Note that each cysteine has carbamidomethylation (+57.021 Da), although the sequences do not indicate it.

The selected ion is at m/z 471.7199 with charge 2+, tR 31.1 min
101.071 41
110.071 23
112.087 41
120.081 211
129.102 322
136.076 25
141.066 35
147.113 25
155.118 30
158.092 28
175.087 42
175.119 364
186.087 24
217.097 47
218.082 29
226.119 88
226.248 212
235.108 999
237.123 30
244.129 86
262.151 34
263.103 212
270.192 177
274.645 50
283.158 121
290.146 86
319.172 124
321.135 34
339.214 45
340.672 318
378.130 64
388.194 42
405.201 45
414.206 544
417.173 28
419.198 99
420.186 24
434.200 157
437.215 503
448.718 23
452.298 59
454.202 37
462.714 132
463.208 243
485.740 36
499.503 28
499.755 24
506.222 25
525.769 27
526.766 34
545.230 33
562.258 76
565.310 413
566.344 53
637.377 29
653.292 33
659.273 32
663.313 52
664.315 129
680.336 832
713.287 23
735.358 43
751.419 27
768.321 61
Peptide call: DFDKFDR (0.98)
Mods: none
Molecular formula: C42H59N11O14
Calculated mass: 941.4243 Da
Precursor mass error: +1.0 ppm
Bonds covered: 6 of 6
Residues the ladder does not order: none
Interpreted peaks: 175.119 = y1; 290.146 = y2; 437.215 = y3; 565.310 = y4; 283.158 = y4^2; 680.336 = y5; 340.672 = y5^2; 414.206 = y6^2; 263.103 = b2; 378.130 = b3; 506.222 = b4; 653.292 = b5; 768.321 = b6; 158.092 = y1-NH3; 420.186 = y3-NH3; 274.645 = y4-NH3^2; 663.313 = y5-NH3; 405.201 = y6-H2O^2; 235.108 = a2; 462.714 = p-H2O^2; 463.208 = p-NH3^2; 244.129 = int(DK); 112.087 = immonium R-NH3; 120.081 = immonium F

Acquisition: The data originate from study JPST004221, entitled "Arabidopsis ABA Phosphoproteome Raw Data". Sample origin: Arabidopsis thaliana. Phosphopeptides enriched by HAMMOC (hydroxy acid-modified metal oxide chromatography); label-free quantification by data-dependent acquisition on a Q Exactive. The sample: strain: Col-0; genotype: wild type; material: root; treatment: abscisic acid (ABA); dose: 50 µM; time: 0 min; extract: phosphopeptide enrichment (HAMMOC). Cleaved with trypsin. Fragmentation was carried out by HCD, with Q Exactive as the instrument.